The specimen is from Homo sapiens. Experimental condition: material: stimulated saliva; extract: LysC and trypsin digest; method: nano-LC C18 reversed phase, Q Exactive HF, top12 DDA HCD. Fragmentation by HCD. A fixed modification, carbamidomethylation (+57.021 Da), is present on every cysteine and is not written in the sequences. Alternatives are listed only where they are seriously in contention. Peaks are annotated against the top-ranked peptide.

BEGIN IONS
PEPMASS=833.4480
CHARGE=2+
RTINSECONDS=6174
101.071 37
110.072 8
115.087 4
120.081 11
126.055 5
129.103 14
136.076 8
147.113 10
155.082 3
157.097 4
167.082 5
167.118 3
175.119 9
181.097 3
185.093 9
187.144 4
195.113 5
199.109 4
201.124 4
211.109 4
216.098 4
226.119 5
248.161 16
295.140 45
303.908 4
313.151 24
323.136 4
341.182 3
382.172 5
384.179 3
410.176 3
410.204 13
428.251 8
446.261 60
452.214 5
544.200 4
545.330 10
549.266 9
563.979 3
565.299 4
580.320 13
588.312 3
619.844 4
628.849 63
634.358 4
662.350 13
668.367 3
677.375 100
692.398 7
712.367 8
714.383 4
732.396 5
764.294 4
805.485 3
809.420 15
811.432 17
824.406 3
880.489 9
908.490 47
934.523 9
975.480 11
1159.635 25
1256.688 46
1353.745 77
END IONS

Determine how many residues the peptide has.
15 residues in total.

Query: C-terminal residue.
K (lysine).

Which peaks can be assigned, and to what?
101.071: imm. Q, 120.081: imm. F, 129.103: y1-H2O, 147.113: y1, 157.097: a2, 167.082: b2-H2O, 167.118: internal PP-CO, 181.097: internal PT-H2O, 185.093: b2, 195.113: internal PP, 199.109: internal PT, 216.098: internal SQ, 226.119: internal QP, 248.161: y2, 295.140: b3-H2O, 313.151: b3, 410.204: b4, 428.251: y4-H2O, 446.261: y4, 452.214: internal PPQE, 545.330: y5, 549.266: internal PPPQE, 565.299: internal PPQEI, 580.320: y10++, 619.844: y11-H2O++, 628.849: y11++, 662.350: internal PPPQEI, 668.367: y12-H2O++, 677.375: y12++, 692.398: y6, 712.367: internal PPQEIF, 714.383: internal PQEIFV, 732.396: y13-H2O++, 805.485: y7, 934.523: y8, 1159.635: y10, 1256.688: y11, 1353.745: y12

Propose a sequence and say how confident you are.
PSQPPPQEIFVPTTK (0.99)

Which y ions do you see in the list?
y1, y2, y4, y5, y6, y7, y8, y10, y11 and y12.

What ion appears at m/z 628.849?
Assignment for m/z 628.849: y11++, i.e. the last 11 residues (PPQEIFVPTTK), charge 2+.

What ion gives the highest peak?
m/z 677.375 is assigned as y12++, that is, the last 12 residues (PPPQEIFVPTTK), charge 2+.